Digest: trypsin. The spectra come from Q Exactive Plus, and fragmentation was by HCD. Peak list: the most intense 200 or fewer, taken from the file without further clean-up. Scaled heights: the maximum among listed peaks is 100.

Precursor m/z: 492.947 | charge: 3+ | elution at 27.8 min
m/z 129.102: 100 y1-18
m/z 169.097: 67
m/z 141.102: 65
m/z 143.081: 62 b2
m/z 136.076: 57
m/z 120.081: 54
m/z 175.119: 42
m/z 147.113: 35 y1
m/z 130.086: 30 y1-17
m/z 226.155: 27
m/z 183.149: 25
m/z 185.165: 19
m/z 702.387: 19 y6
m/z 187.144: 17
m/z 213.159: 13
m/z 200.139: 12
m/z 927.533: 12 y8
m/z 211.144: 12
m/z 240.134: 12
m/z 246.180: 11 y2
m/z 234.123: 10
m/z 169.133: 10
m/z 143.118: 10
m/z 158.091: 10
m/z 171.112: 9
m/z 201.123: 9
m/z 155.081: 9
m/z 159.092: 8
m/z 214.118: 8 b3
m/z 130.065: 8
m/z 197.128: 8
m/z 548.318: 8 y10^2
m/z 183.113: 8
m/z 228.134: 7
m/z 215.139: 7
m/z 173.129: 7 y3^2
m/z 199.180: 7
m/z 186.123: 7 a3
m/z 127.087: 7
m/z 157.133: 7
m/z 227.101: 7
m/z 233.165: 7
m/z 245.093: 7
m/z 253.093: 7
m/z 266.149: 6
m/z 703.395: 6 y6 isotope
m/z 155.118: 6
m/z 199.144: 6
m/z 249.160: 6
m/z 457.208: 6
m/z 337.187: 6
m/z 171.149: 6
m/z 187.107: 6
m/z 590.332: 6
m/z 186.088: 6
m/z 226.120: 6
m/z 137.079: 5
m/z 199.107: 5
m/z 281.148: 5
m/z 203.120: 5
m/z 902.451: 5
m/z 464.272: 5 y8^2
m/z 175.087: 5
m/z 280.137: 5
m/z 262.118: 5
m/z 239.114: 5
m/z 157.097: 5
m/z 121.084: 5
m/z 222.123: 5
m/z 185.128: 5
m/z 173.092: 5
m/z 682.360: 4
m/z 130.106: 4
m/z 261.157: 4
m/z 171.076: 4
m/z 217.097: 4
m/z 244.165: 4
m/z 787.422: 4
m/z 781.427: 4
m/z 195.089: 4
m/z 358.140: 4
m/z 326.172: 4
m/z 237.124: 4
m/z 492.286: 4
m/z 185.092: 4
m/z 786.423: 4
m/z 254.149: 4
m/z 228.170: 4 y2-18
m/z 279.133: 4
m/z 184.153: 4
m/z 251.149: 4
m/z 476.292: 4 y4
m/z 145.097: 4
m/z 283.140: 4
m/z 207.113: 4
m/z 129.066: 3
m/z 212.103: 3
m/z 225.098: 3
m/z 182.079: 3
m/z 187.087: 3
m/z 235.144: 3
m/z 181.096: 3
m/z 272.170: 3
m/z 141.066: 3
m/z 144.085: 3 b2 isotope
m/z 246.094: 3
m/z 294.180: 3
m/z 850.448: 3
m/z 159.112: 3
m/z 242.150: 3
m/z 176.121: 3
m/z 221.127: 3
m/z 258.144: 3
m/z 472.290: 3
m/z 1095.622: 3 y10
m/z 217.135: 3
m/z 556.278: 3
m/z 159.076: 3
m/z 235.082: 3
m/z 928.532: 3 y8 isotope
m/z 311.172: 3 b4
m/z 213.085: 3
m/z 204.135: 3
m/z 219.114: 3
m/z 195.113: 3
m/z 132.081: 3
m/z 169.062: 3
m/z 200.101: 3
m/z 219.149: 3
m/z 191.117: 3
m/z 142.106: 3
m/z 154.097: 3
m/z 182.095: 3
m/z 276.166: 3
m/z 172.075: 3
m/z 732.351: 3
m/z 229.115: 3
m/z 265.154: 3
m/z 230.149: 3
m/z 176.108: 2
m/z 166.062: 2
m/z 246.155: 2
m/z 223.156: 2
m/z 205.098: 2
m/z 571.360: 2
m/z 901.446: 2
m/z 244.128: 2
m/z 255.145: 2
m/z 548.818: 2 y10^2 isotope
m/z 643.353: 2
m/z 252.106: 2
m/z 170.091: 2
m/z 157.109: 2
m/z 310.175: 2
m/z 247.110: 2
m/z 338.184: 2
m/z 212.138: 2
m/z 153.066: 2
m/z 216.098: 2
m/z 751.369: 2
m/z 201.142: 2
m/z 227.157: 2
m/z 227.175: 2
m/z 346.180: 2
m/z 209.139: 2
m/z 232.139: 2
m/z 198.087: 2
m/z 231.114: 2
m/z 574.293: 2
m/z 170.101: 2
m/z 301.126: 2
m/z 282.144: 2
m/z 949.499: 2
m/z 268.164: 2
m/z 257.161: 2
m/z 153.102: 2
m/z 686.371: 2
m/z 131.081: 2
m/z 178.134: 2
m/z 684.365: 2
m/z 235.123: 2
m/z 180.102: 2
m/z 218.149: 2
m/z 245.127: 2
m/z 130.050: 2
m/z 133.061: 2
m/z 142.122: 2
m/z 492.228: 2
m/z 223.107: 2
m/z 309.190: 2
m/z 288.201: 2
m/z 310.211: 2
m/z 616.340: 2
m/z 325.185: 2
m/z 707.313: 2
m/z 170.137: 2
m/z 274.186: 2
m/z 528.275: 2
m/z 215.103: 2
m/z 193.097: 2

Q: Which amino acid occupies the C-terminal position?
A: The residue is lysine (K).

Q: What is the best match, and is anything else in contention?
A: AAAPAPAPKPEMVVK [99%]

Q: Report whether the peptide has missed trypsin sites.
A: None were missed.

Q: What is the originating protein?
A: Leucine-, isoleucine-, valine-, threonine-, and alanine-binding protein (braC_3, A0A080LRC0, Candidatus Accumulibacter), residues 39 to 53.